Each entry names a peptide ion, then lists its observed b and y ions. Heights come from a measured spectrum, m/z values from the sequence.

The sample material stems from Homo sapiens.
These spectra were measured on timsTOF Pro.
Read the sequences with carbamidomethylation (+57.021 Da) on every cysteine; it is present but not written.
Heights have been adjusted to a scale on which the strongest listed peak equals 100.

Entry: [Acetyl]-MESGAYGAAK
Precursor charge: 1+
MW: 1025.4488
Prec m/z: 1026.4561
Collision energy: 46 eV
m/z	intensité [%]	attribution
447.154	50.0	b4
509.272	47.8	y5
518.192	33.7	b5
681.255	29.9	b6
724.362	100.0	y8
809.313	37.5	b8
880.351	40.2	b9

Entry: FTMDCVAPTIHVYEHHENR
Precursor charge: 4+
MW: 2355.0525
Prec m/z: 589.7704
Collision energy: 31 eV
m/z	intensité [%]	attribution
278.135	44.4	y4^2
289.162	32.4	y2
492.718	78.8	y7^2
542.252	100.0	y8^2
555.263	92.7	y4
610.781	69.5	y9^2
667.323	60.3	y10^2
692.322	72.9	y5
766.374	56.9	y12^2
801.892	66.2	y13^2
821.365	86.1	y6
851.426	39.1	y14^2
984.428	56.9	y7
1083.497	33.8	y8

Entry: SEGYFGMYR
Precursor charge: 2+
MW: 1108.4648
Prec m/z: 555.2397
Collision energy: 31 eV
m/z	intensité [%]	attribution
274.103	41.2	b3
469.223	77.2	y3
526.244	75.7	y4
584.235	100.0	b5
673.313	86.8	y5
836.376	40.4	y6
893.397	74.3	y7

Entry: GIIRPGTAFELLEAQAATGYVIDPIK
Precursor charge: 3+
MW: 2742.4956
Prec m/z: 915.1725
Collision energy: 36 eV
m/z	intensité [%]	attribution
357.250	31.0	y3
440.298	40.7	b4
472.277	83.8	y4
521.788	43.5	b10^2
578.330	49.5	b11^2
585.361	44.4	y5
594.372	30.1	b6
634.872	56.9	b12^2
638.351	47.2	y12^2
673.869	33.8	y13^2
684.429	100.0	y6
699.393	63.4	b13^2
734.912	29.2	b14^2
766.457	36.1	b8
798.941	36.1	b15^2
834.459	71.8	b16^2
847.492	28.2	y7
904.514	33.8	y8
913.525	67.6	b9
920.502	48.1	b18^2
1005.562	47.2	y9
1042.568	39.4	b10
1076.599	42.1	y10
1080.078	21.8	b21^2
1136.620	25.5	b22^2
1147.636	21.3	y11
1155.652	29.6	b11
1194.134	32.4	b23^2
1268.736	5.1	b12
1275.694	38.0	y12
1346.731	33.8	y13
1397.779	50.4	b13
1475.774	14.4	y14